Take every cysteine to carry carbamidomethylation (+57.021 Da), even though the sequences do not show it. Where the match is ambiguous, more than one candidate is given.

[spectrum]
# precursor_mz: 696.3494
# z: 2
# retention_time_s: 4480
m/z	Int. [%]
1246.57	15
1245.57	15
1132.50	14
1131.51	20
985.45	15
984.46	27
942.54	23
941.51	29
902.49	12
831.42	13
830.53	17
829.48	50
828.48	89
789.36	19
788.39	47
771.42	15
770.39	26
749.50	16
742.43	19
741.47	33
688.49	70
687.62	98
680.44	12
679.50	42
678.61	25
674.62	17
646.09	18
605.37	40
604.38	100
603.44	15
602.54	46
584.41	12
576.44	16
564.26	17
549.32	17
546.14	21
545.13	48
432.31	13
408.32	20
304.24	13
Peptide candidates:
1. TSDFLSHPVFNK: confident, 99%
Modified residues: none
Formula: C64H94N16O19
Calculated mass: 1390.6881 Da
Share of listed intensity explained: 70%
Bond coverage: 10 of 11
Stretches of unproven order: P8-V9
Explained peaks:
604.38	y5
687.62	parent-18(2+)
828.48	y7
829.48	y7 iso1
545.13	y9(2+)
788.39	b7
602.54	y10(2+)
605.37	y5 iso1
741.47	y6
941.51	y8
984.46	b9
770.39	b7-18
408.32	y3
1131.51	b10
789.36	b7 iso1
742.43	y6 iso1
646.09	y11(2+)
564.26	b5
771.42	b7-18 iso1
1245.57	b11
985.45	b9 iso1
1132.50	b10 iso1
304.24	b3

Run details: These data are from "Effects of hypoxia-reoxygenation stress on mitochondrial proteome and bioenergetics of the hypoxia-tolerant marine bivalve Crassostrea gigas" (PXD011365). The biological material was derived from Magallana gigas. Sample details: material: gill mitochondria; extract: phosphoprotein-enriched mitochondrial proteins. The digest was prepared with trypsin. Method used for fragmentation: CID. Fragments were measured at unit resolution, so match them within 0.5 m/z.